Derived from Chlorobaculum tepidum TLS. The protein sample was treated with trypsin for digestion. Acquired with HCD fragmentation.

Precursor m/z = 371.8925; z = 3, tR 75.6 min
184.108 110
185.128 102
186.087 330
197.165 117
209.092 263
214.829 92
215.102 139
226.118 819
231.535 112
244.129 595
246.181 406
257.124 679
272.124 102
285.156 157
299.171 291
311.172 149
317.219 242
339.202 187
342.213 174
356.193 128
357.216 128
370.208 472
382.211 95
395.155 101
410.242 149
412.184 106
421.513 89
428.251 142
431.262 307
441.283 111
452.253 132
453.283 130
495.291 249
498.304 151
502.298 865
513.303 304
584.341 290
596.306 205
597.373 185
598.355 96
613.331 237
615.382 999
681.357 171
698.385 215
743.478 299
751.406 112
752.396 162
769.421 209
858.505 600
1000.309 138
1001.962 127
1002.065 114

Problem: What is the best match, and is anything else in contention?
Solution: VGVDKLANAVK (0.99)

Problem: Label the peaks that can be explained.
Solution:
246.181 y2
257.124 int ANA
272.124 int GVD
285.156 int NAV
299.171 int LAN
317.219 y3
356.193 int ANAV
357.216 int DKL
370.208 int LANA
428.251 int DKLA
431.262 y4
502.298 y5
598.355 y6-NH3
615.382 y6
743.478 y7
858.505 y8